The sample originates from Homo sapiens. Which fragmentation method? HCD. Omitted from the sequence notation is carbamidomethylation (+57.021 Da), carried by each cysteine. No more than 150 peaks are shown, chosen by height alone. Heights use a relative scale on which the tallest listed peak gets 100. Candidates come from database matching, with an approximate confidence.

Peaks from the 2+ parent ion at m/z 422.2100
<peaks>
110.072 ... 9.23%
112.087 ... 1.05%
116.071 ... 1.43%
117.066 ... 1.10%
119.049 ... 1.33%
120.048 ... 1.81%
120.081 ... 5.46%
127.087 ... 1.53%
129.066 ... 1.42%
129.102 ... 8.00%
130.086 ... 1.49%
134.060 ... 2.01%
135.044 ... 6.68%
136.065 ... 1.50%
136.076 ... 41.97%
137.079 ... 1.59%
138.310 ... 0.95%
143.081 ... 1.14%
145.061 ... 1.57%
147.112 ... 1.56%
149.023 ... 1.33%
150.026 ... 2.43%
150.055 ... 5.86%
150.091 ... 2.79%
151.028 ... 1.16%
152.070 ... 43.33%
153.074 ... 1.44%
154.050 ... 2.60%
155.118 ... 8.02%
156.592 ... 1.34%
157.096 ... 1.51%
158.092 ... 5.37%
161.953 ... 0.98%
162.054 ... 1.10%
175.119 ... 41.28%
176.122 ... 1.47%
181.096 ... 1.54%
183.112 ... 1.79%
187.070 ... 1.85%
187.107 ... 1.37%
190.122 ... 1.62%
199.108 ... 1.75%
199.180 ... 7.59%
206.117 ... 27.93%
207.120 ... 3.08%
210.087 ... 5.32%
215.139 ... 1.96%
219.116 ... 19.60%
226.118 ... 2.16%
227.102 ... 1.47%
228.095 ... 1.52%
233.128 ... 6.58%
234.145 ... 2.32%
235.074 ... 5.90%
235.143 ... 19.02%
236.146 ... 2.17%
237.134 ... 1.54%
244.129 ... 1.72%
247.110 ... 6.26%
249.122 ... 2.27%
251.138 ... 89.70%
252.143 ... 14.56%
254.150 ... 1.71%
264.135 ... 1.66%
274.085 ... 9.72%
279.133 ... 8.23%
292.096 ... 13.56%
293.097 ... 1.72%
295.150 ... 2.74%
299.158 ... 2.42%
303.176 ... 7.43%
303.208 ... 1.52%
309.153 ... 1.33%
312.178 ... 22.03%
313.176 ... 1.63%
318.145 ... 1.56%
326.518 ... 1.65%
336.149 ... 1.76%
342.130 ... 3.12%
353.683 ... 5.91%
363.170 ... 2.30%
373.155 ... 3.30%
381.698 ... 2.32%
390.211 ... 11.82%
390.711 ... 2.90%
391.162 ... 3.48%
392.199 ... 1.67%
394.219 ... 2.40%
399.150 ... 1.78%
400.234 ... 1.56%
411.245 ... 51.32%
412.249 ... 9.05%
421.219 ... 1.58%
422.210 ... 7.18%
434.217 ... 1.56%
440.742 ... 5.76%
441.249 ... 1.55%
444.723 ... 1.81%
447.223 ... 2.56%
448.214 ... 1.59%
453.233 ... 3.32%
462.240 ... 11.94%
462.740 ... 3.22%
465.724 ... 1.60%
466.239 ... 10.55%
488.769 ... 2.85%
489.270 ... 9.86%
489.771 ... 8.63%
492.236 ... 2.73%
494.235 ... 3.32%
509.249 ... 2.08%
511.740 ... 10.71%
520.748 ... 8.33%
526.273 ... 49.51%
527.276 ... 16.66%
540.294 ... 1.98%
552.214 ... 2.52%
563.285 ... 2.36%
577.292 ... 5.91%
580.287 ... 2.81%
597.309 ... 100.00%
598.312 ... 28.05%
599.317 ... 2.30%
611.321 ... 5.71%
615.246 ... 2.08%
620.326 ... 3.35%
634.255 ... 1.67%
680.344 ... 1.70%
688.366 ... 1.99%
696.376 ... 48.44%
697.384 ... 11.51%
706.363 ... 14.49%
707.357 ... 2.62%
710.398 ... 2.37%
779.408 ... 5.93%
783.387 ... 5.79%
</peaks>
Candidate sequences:
1. M[Oxidation]VADVHR (almost certain, 99%)
Modifications: oxidation on M1
Chemical formula: C34H58N12O11S
Backbone bonds with an ion: 6 of 6
Order taken from the database: none
Peak annotations: [(110.072, "imm H"), (112.087, "imm R-NH3"), (120.048, "a1"), (158.092, "y1-NH3"), (175.119, "y1"), (176.122, "y1 13C"), (183.112, "b2-CH4SO"), (187.070, "AD internal"), (219.116, "a2"), (237.134, "VH internal"), (247.110, "b2"), (254.150, "b3-CH4SO"), (295.150, "y2-NH3"), (299.158, "y5^2"), (312.178, "y2"), (318.145, "b3"), (390.211, "prec-CH4SO^2"), (390.711, "prec-CH4SO^2 13C"), (394.219, "y3-NH3"), (411.245, "y3"), (412.249, "y3 13C"), (422.210, "prec^2"), (509.249, "y4-NH3"), (526.273, "y4"), (527.276, "y4 13C"), (580.287, "y5-NH3"), (597.309, "y5"), (598.312, "y5 13C"), (599.317, "y5 13C2"), (696.376, "y6"), (697.384, "y6 13C")]